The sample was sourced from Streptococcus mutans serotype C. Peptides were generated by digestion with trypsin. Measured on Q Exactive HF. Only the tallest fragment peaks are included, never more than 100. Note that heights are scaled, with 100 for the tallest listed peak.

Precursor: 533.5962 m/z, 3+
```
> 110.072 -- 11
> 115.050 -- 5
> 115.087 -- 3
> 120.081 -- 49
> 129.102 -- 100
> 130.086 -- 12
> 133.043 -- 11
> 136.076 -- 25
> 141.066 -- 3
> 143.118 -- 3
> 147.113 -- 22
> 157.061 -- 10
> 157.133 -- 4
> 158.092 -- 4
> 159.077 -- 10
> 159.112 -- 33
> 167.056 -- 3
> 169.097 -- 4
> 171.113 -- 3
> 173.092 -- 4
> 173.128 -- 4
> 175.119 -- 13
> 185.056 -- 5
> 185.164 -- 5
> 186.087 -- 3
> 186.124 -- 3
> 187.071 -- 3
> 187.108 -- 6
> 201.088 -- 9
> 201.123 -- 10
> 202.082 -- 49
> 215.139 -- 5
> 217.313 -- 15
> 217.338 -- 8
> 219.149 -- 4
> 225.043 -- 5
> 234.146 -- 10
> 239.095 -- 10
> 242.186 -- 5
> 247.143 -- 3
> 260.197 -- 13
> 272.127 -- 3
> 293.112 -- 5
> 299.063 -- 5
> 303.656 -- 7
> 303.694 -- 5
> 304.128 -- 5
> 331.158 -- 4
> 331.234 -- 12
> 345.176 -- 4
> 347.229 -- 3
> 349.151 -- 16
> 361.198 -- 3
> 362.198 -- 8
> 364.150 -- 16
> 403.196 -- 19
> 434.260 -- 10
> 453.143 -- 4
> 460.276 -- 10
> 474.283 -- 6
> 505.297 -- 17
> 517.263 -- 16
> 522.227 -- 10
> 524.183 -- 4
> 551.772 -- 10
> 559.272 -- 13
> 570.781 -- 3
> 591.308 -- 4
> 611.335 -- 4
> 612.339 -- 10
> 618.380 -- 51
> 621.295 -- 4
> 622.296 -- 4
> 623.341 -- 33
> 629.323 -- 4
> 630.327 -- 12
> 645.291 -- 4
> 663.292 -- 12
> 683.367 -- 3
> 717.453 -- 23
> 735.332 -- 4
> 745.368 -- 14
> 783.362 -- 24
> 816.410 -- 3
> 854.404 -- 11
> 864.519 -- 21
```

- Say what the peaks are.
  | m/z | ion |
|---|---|
| 147.113 | y1 +K |
| 260.197 | y2 +L |
| 331.234 | y3 +A |
| 460.276 | y4 +E |
| 623.341 | y5 +Y |
| 783.362 | y6 +C(cam) |
| 854.404 | y7 +A |
| 187.108 | b2 +SV |
| 517.263 | b5 +KSD |
| 745.368 | b7 +ID |
| 816.410 | b8 +A |
| 129.102 | y1-H2O |
| 130.086 | y1-NH3 |
| 242.186 | y2-H2O |
| 303.656 | y5-NH3++ |
| 169.097 | b2-H2O |
| 612.339 | b6-H2O |
| 159.112 | a2 |
| 331.158 | internal KSD |
| 364.150 | internal YEA |
| 453.143 | internal C(cam)YE |
| 524.183 | internal AC(cam)YE |
| 133.043 | immonium C(cam) |
| 136.076 | immonium Y |

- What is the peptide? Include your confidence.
  1) SVKSDIDAC(cam)YEALK, 0.99

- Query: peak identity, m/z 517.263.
  It is b5 at m/z 517.263: the first 5 residues (SVKSD), charge 1+.

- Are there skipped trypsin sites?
  1 skipped, after K3.

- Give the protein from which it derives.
  2-isopropylmalate synthase (leuA, A0AAX1K392), residues 75 to 88.

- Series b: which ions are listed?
  b2, b5, b7 and b8.